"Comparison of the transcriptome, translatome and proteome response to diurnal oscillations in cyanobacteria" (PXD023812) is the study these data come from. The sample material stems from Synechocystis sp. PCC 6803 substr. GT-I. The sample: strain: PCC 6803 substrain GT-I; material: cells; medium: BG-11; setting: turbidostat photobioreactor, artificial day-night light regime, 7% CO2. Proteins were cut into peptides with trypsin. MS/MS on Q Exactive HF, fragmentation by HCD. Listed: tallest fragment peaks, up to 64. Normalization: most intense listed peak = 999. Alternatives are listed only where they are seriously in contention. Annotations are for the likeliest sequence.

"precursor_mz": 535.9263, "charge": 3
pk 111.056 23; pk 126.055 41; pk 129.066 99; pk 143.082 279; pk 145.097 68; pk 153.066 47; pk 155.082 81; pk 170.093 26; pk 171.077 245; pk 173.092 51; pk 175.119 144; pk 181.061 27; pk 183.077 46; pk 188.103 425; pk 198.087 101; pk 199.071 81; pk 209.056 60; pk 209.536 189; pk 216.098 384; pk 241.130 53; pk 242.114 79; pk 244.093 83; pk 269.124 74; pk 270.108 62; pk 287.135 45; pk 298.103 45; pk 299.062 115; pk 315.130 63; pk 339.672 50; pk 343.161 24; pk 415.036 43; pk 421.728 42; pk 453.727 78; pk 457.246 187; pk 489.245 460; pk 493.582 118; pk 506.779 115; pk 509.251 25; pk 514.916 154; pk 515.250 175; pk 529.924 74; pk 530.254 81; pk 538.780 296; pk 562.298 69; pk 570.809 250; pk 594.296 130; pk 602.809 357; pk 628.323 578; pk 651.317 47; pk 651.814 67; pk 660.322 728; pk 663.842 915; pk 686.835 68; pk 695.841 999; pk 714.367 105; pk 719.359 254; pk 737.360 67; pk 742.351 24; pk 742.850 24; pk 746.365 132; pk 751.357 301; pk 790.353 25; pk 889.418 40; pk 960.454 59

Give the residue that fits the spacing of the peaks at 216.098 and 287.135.
The observed gap, 71.037, agrees with the residue mass of alanine (A), 71.037.

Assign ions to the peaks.
145.097 (int. TA-CO) | 155.082 (int. TA-H2O) | 173.092 (int. TA) | 175.119 (y1) | 188.103 (a2) | 198.087 (b2-H2O) | 199.071 (b2-NH3) | 216.098 (b2) | 244.093 (int. DQ) | 269.124 (b3-H2O) | 270.108 (b3-NH3) | 287.135 (b3) | 315.130 (int. ADQ) | 339.672 (y5 2+) | 343.161 (int. DQV) | 421.728 (y7-CH4SO 2+) | 453.727 (y7 2+) | 457.246 (y8-CH4SO 2+) | 489.245 (y8 2+) | 506.779 (y9-CH4SO 2+) | 529.924 (precursor-H2O 3+) | 530.254 (precursor-NH3 3+) | 538.780 (y9 2+) | 570.809 (y10-CH4SO 2+) | 594.296 (y10-NH3 2+) | 602.809 (y10 2+) | 628.323 (y11-CH4SO 2+) | 651.317 (y11-H2O 2+) | 651.814 (b12 2+) | 660.322 (y11 2+) | 663.842 (y12-CH4SO 2+) | 686.835 (y12-H2O 2+) | 695.841 (y12 2+) | 714.367 (y13-CH4SO 2+) | 737.360 (y13-H2O 2+) | 746.365 (y13 2+) | 790.353 (y6-NH3) | 889.418 (y7-NH3) | 960.454 (y8-NH3)

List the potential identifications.
1. NTADQVAVEAM(+15.99)RER	secure, 99%

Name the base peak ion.
At m/z 695.841 the ion is y12 2+, which denotes the last 12 residues (ADQVAVEAMRER), charge 2+.

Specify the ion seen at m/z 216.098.
That's b2 at m/z 216.098, in other words the first 2 residues (NT), charge 1+.

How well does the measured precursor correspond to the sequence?
The error is -0.4 ppm relative to the theoretical m/z of 535.9265.

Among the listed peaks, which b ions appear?
b2, b3 and b12.